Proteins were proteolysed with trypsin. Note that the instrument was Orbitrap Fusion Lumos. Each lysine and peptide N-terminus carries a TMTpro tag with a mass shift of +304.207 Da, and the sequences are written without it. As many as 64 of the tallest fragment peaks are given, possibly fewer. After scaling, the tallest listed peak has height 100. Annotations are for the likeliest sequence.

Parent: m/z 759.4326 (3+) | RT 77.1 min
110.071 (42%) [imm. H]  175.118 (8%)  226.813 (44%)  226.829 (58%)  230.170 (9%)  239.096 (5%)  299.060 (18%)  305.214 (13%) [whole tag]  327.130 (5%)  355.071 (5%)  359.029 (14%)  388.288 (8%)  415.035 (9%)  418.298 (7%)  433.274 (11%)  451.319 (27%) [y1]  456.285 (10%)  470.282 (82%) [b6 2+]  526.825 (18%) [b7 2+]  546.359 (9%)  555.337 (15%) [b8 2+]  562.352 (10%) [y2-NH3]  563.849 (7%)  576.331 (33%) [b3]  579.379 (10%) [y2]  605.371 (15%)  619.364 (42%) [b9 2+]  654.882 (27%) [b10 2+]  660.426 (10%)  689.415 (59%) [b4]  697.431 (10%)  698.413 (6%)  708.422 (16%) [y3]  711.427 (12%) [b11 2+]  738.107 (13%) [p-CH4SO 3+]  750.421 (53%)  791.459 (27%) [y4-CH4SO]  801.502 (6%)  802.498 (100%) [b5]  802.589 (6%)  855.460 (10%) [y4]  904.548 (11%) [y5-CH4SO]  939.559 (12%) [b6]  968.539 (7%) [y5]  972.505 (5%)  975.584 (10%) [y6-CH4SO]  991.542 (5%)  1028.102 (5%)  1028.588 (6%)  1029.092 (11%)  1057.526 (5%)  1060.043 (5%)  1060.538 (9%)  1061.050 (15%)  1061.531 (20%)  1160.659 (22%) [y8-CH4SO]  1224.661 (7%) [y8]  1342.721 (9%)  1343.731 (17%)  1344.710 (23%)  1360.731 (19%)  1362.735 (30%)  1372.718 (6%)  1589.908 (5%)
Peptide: AAEIIHIGQAIM(ox)EQK, probability 0.99
Mods: oxidation on M12 | Chemical formula: C88[13C]14H172N22[15N]4O29S | Theoretical neutral mass: 2275.2855 Da | Error: -4.2 ppm | Matched intensity: 54% | Bond coverage: 12 of 14 | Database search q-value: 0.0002